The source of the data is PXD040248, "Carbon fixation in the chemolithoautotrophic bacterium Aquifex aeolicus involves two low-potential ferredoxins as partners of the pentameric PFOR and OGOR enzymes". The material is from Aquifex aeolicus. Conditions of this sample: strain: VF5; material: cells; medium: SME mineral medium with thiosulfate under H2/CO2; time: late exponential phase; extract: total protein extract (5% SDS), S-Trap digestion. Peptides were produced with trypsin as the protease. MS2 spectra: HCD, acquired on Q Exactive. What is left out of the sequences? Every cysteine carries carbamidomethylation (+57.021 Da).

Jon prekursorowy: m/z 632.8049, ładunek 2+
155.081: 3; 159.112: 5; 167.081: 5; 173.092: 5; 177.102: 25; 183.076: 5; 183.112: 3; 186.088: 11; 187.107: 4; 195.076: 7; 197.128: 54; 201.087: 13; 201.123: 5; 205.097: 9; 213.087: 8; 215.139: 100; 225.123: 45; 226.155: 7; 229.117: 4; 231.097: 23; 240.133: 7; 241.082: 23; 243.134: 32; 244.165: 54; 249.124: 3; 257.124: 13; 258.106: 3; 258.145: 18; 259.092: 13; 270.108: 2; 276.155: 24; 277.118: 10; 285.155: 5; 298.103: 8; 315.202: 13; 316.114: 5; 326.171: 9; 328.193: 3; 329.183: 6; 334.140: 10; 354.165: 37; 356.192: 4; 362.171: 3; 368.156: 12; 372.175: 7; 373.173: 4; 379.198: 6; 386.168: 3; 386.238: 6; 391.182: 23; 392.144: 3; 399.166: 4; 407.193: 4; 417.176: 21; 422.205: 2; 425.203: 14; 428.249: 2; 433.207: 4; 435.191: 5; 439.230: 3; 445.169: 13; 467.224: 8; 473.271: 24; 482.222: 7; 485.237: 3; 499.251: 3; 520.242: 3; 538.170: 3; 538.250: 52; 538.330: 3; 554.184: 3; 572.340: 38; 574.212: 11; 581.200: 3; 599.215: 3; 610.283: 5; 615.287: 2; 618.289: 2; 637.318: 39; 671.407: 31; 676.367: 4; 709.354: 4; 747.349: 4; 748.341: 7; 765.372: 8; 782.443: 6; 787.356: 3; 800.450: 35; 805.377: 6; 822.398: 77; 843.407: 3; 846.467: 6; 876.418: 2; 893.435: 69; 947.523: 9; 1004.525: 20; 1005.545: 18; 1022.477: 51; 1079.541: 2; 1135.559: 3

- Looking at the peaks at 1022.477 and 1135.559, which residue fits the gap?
  gap=113.082; residue=leucine or isoleucine (L/I); residue mass=113.084

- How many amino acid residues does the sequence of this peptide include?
  Residues: 11.

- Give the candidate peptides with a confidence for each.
  ELEAGQVFDEK, 0.99

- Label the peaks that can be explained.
  a2 = 215.14, y7 = 822.40, y8 = 893.44, y4 = 538.25, y9 = 1022.48, b2-18 = 225.12, y5 = 637.32, b3-18 = 354.17, b2 = 243.13, y2 = 276.16, y3 = 391.18, y2-18 = 258.15, b4-18 = 425.20, int. AGQ = 257.12, int. EA = 201.09, int. GQ = 186.09, y6 = 765.37, b5-18 = 482.22, b3 = 372.18, y7-17 = 805.38, int. GQV = 285.16, b6-18 = 610.28, int. EA-18 = 183.08, int. EA-28 = 173.09, int. AGQV = 356.19, y3-18 = 373.17, b7-18 = 709.35, int. FDE = 392.14, y10 = 1135.56, int. EAGQ = 386.17, y4-18 = 520.24, int. EAG = 258.11, int. VFD = 362.17
Probable co-eluting peptide: EEGFEVVSAAPK (2+), giving y2 = 244.17, b2 = 259.09, y3 = 315.20, b3 = 316.11, y4 = 386.24, y5 = 473.27, y6 = 572.34, y7 = 671.41, y8 = 800.45, y9 = 947.52